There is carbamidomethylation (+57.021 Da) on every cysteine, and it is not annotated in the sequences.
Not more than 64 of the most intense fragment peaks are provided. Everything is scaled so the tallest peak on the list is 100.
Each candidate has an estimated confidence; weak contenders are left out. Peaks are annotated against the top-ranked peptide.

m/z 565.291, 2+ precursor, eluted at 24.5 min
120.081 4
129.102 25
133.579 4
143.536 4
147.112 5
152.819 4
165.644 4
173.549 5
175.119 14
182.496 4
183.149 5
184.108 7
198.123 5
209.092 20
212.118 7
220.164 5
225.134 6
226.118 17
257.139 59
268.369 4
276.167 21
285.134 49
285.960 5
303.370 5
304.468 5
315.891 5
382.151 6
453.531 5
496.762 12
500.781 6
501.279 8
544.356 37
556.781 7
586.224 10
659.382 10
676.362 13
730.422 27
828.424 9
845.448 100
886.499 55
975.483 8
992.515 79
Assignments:
m/z 175.119: y1 +R
m/z 544.356: y4 +KIQ
m/z 659.382: y5 +D
m/z 730.422: y6 +A
m/z 845.448: y7 +D
m/z 992.515: y8 +F
m/z 496.762: y8^2+
m/z 285.134: b2 +HF
m/z 586.224: b5 +DAD
m/z 828.424: y7-17
m/z 975.483: y8-17
m/z 382.151: b3-18
m/z 257.139: a2
m/z 556.781: parent-17^2+
m/z 120.081: Imm-F
Peptide: HFDADKIQR
Estimated probability: 99%
Competing matches: none
Theoretical neutral mass: 1128.5676 Da
Intensity explained: 63%
Cleavages seen: 6 of 8

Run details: Proteolysis: trypsin. Instrument: Orbitrap Fusion.